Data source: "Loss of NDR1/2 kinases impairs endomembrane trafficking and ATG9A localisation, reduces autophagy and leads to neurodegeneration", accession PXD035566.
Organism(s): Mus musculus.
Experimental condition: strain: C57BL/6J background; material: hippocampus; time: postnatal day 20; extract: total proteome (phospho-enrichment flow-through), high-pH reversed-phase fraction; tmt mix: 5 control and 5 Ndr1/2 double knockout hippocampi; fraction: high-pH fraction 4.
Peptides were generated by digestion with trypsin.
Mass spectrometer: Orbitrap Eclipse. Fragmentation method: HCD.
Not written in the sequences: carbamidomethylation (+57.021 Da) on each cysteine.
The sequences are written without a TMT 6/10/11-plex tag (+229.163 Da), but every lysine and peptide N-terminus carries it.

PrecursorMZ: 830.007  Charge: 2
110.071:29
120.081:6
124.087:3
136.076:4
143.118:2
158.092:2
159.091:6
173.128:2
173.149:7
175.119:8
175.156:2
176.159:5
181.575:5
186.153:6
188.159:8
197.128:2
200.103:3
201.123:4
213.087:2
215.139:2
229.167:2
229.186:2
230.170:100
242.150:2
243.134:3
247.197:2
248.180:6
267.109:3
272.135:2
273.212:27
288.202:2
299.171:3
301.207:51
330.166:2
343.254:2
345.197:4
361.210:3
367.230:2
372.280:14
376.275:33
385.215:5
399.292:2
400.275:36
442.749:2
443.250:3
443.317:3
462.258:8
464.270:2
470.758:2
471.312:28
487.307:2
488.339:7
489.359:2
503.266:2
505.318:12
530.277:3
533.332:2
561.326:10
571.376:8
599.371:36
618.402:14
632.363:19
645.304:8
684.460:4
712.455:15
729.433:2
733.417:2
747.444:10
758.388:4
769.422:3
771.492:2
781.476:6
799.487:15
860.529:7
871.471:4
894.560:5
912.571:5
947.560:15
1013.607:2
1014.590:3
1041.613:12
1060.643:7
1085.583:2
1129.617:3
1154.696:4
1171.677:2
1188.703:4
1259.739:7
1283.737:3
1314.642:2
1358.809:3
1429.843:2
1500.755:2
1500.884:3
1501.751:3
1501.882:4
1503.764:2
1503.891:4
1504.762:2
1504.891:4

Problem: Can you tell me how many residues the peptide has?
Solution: Length: 11 residues.

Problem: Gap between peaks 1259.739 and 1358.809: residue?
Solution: They sit 99.070 apart, and that matches valine (V) (residue mass 99.068).

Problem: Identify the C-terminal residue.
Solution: Lysine, symbol K.

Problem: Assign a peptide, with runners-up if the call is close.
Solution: AVAQLSLELEK (prob. 0.99)

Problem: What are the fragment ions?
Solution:
mz,ion
230.17,cleaved tag
301.21,b1
599.37,b4
400.28,b2
376.28,y1
471.31,b3
273.21,a1
799.49,b6
947.56,y6
712.46,b5
618.40,y3
372.28,a2
505.32,y2
1041.61,b8
747.44,y4
571.38,a4
1060.64,y7
860.53,y5
1259.74,y9
781.48,b6-H2O
912.57,b7
894.56,b7-H2O
1188.70,y8
201.12,int. LS
684.46,a5
1154.70,b9
443.32,a3
200.10,int. AQ
299.17,int. VAQ
1283.74,b10
443.25,int. LSLE
1358.81,y10
243.13,int. LE
771.49,a6
729.43,y4-H2O
173.13,int. LS-CO
1171.68,y8-NH3
487.31,y2-H2O
330.17,int. SLE
242.15,int. QL
215.14,int. LE-CO
Apparently also in the isolation window: ANDDIIVNWVNR/2 at m/z 829.45, with y1 175.12, b3 530.28, b4 645.30, b5 758.39, b6 871.47